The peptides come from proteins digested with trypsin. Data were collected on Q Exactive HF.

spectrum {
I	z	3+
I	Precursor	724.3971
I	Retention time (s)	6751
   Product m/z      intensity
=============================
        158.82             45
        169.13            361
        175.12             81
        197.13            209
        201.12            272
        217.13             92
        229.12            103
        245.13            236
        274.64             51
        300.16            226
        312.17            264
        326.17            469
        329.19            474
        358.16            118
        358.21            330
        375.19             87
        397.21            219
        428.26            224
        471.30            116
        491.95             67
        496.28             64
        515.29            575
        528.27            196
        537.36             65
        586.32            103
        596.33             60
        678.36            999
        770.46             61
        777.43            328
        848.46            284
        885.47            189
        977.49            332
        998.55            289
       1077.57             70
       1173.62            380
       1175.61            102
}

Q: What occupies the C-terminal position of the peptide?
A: R = arginine.

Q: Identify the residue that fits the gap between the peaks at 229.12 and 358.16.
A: The interval measures 129.04 and matches glutamate (E), residue mass 129.04.

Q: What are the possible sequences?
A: {"DLEK(ac)PFLLPVEAVYSVPGR": "99%"}

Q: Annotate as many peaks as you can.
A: {"y1": 175.12, "y3": 329.19, "y4": 428.26, "y5": 515.29, "y6": 678.36, "y7": 777.43, "y8": 848.46, "y9": 977.49, "y11": 1173.62, "b2": 229.12, "b3": 358.16, "b4": 528.27, "b7": 885.47, "b8": 998.55, "y3-NH3": 312.17, "a2": 201.12, "PV-CO internal": 169.13, "PV internal": 197.13, "PF-CO internal": 217.13, "PF internal": 245.13, "EK(ac) internal": 300.16, "PVE internal": 326.17, "PFL internal": 358.21, "EK(ac)P internal": 397.21, "PFLL internal": 471.30}